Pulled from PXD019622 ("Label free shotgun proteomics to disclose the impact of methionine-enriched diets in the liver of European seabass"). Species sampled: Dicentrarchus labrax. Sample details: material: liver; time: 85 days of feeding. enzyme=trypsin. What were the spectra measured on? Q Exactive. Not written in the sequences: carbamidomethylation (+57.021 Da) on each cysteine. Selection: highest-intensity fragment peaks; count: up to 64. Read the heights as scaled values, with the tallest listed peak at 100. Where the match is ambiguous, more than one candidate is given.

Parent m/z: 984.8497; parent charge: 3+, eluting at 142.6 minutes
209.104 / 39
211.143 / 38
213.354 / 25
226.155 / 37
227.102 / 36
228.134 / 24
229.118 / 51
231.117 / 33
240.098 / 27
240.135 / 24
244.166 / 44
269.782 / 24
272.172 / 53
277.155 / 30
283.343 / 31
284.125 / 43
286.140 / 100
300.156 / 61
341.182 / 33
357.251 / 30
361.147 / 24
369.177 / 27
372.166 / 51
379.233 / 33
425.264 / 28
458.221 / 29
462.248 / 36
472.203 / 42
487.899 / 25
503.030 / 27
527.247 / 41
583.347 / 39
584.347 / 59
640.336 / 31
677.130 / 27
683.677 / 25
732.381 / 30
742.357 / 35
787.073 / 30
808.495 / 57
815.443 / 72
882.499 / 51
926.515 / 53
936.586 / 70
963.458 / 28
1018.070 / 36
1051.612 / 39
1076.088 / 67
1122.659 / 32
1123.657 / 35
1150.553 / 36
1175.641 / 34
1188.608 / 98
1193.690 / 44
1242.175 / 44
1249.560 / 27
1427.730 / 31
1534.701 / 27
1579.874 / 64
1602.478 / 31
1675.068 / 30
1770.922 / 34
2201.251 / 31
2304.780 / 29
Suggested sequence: ADLGDMSLDALSALGDTLAADKPKPELPK
Probability correct: 0.99
Calculated monoisotopic mass: 2951.5162 Da | Intensity explained: 34% | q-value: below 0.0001 | Residues whose order the peaks leave open: A1-L3, G4-D5, S7-D9, A10-S12, A13-L14, G15-L18, P23-K24, P25-E26, P28-K29
Peak annotations: 226.155 (y2-H2O) | 244.166 (y2) | 286.140 (internal DLG) | 300.156 (b3) | 341.182 (internal DKP) | 357.251 (y3) | 472.203 (b5) | 583.347 (y5) | 808.495 (y7) | 882.499 (y17 2+) | 936.586 (y8) | 1018.070 (y20 2+) | 1051.612 (y9) | 1122.659 (y10) | 1123.657 (y10 iso1) | 1175.641 (y23 2+) | 1193.690 (y11) | 1579.874 (y15)